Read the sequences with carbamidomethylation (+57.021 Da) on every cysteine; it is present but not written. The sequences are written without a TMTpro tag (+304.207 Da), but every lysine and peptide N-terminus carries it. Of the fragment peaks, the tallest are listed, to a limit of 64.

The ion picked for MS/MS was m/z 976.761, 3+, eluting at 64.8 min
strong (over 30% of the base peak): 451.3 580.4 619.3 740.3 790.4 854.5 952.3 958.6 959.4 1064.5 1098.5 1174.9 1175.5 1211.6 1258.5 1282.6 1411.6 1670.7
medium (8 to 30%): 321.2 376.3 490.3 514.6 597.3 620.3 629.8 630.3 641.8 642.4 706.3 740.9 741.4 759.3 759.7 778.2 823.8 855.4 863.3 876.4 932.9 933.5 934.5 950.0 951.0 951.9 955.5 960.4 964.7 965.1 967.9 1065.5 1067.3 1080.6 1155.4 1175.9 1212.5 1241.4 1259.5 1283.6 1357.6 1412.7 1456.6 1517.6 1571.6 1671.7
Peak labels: y1 451.3; y2 580.4; y3 740.3; y4 854.5; y6 1098.5; y7 1258.5; y7²⁺ 629.8; y8 1357.6; y9 1517.6; y9²⁺ 759.3; y10²⁺ 823.8; y12²⁺ 932.9; y16²⁺ 1155.4; b1 376.3; b2 490.3; b3 619.3; b5 876.4; b7 1064.5; b8 1211.6; b9 1282.6; b9²⁺ 641.8; b10 1411.6; b10²⁺ 706.3; b11 1571.6; b12 1670.7; b17²⁺ 1174.9; y6-H2O 1080.6; b3 isotope 620.3; y4 isotope 855.4; b7 isotope 1065.5; b8 isotope 1212.5; y7 isotope 1259.5; b9 isotope 1283.6; b10 isotope 1412.7; b12 isotope 1671.7
Leading candidate: ANEPCTSFAECVCDENCEK (confident)
Elemental formula: C106[13C]14H188N28[15N]4O44S4
Intensity explained: 65%
Backbone bonds with an ion: 15 of 18
Species: Homo sapiens
Observed mass: 2927.261 Da
Order not shown by the fragments: P4-C5, T6-S7, D14-E15

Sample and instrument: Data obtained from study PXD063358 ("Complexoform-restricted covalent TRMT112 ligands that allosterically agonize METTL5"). Material from Homo sapiens was analysed. Protease: trypsin. Fragment ions were generated by CID. Fragments were measured at unit resolution, so match them within 0.5 m/z.